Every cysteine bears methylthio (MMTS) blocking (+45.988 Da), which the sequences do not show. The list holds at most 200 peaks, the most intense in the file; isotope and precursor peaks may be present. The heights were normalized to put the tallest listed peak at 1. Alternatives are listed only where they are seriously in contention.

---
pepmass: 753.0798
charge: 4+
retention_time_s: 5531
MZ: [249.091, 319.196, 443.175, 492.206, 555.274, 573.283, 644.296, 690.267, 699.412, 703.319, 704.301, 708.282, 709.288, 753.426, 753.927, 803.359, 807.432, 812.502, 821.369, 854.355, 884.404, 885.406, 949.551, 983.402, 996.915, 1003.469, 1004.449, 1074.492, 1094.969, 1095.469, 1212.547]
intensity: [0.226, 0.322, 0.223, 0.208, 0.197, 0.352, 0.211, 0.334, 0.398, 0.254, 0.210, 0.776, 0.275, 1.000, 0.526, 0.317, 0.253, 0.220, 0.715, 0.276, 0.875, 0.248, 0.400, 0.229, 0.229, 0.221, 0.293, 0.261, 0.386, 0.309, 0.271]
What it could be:
1) TM[+15.9949]KDDTIPTEDYEEITKESEM[+15.9949]GDATK (90%)
PTMs: oxidation on M2 and oxidation on M21
Explained intensity: 46%
Backbone bonds with an ion: 8 of 25
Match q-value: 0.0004
Neutral mass: 3008.290 Da
Fragment annotation: [(249.091, "b2"), (319.196, "y3"), (443.175, "internal PTED"), (492.206, "b4"), (690.267, "b6-H2O"), (703.319, "y7-CH4SO"), (708.282, "b6"), (709.288, "b6 isotope"), (803.359, "b7-H2O"), (821.369, "b7"), (854.355, "y8"), (983.402, "y9"), (1094.969, "y19++"), (1095.469, "y19++ isotope"), (1212.547, "y11")]

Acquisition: The origin of the sample is Saccharomyces cerevisiae. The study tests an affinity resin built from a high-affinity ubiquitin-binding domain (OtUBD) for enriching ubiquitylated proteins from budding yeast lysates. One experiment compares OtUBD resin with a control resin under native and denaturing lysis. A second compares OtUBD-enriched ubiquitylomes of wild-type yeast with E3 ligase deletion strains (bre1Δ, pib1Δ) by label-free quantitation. Sample details: material: whole cell lysate, affinity pulldown eluate; medium: YPD; time: mid-exponential phase. The protein sample was treated with trypsin for digestion. Spectra were acquired on Q Exactive.